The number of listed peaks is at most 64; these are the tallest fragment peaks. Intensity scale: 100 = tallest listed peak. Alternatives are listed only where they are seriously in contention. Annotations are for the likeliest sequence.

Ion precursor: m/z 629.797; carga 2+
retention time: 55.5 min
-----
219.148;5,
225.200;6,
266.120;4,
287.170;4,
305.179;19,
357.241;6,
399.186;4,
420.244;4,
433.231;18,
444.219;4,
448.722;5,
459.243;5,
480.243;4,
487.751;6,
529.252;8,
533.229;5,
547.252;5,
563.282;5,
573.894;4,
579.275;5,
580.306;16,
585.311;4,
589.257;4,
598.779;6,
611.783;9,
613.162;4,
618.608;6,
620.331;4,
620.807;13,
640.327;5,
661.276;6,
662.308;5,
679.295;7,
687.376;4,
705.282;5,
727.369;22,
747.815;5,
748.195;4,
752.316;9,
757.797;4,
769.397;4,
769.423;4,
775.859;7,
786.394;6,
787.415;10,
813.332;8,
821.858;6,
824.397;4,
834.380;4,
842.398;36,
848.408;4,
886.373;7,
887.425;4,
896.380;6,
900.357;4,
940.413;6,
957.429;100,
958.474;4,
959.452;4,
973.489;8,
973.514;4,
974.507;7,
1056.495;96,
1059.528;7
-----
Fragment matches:
* 287.170 = y3-H2O
* 305.179 = y3
* 399.186 = b4-H2O
* 563.282 = y5-NH3
* 579.275 = y10(2+)
* 580.306 = y5
* 661.276 = b6-H2O
* 679.295 = b6
* 727.369 = y6
* 824.397 = y7-H2O
* 842.398 = y7
* 940.413 = y8-NH3
* 957.429 = y8
* 1056.495 = y9
Call: TTVDDFFQGTK (prob. 0.99)
Mods: none | Elemental formula: C56H83N13O20 | Calculated mass: 1257.5877 Da | Matched intensity: 53% | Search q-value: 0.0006 | Source protein: Dihydropyrimidinase-related protein 3 (DPYSL3, Q14195) | Residues: 84-94 | Species: Homo sapiens | Order taken from the database: F7-Q8, G9-K11

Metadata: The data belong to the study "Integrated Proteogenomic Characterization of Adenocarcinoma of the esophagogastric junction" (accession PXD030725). Source species: Homo sapiens. Recorded for this sample: material: esophagogastric junction tissue. Proteolytic enzyme: trypsin. Spectra were acquired on autoflex.